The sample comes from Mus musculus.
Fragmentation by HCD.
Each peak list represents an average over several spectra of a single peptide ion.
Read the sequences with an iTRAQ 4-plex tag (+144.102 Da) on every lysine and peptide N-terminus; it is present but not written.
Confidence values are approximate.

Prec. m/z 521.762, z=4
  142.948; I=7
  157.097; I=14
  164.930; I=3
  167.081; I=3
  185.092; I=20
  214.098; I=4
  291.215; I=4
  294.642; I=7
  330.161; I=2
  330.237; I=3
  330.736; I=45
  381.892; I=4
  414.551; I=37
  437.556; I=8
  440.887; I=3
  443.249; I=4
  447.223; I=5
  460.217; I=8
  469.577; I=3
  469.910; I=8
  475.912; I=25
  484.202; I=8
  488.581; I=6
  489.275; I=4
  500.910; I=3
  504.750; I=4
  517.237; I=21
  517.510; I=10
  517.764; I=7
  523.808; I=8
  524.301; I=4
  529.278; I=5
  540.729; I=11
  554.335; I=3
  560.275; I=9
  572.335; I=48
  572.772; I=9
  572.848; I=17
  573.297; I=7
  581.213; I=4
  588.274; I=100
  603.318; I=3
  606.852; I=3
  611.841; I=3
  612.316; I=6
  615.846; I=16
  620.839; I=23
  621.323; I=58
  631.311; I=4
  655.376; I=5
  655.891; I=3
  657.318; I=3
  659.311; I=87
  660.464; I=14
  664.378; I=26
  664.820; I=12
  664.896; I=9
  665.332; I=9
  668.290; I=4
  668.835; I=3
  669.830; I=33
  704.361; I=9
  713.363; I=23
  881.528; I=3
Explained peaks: y(1) at 291.215; y(3) at 660.464; y(3) 2+ at 330.736; y(6) 2+ at 529.278; y(8) 2+ at 621.323; y(8) 3+ at 414.551; y(10) 2+ at 713.363; y(10) 3+ at 475.912; b(3) at 460.217; b(4) at 517.237; b(5) at 588.274; b(6) at 659.311; y(7)-H3PO4 2+ at 523.808; y(8)-H3PO4 2+ at 572.335; y(8)-H2O 2+ at 612.316; y(9)-H3PO4 2+ at 615.846; y(10)-H3PO4 2+ at 664.378; y(10)-H2O 2+ at 704.361; a(5) at 560.275; a(6) at 631.311; prec-NH3 4+ at 517.510; int PS-CO at 157.097; int PS-H2O at 167.081; int PS at 185.092; prec-NH3 4+ iso1 at 517.764; y(7)-H3PO4 2+ iso1 at 524.301
Plausible peptides:
1. AEDGAAPSPSSET(ph)PKK: fair
2. AEDGAAPSPSS(ph)ETPKK: speculative
Positional isomers that this scan does not fully resolve.